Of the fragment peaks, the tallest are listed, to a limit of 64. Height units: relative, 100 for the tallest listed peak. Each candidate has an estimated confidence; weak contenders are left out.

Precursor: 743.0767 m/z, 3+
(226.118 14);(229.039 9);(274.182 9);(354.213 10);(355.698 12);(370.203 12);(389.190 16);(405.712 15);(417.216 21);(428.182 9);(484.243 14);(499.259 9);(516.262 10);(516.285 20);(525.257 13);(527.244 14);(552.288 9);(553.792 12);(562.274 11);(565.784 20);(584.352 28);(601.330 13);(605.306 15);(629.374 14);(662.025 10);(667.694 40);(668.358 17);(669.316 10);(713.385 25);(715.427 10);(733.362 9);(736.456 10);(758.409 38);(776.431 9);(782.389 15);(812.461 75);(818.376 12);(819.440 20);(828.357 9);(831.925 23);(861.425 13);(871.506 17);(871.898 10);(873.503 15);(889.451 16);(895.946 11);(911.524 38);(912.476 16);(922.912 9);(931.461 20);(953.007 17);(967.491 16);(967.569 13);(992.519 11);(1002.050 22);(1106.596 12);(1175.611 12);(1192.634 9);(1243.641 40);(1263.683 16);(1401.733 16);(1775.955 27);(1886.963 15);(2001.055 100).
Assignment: LLPQIVYHASAYLELVNQR (very strong, 99%)
PTMs: none | Error: -3.5 ppm | Backbone bonds with an ion: 11 of 18 | Species: Mus musculus | Stretches of unproven order: P3-Q4, Y7-H8, S10-Y12, N17-R19
Labelled peaks:
ion	m/z
y17	2001.055
y17+++	667.694
y6	758.409
y15	1775.955
y14++	831.925
y3	417.216
y4	516.285
y7	871.506
y11	1263.683
y16-NH3	1886.963
y13++	782.389
y5	629.374
internal PQIVY	601.330
y10-NH3	1175.611
y17-NH3++	992.519
y4-NH3	499.259
y10	1192.634

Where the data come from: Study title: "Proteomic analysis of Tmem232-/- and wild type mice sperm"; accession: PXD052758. Sampled organism(s): Mus musculus. Recorded for this sample: material: sperm from caudal epididymis; time: 8 weeks old; multiplexed genotypes: Tmem232 knockout and wild type. The proteins underwent trypsin digestion. These spectra were measured on timsTOF Pro. The peak lists were processed by MaxQuant, which moves fragments of known charge to their 1+ m/z.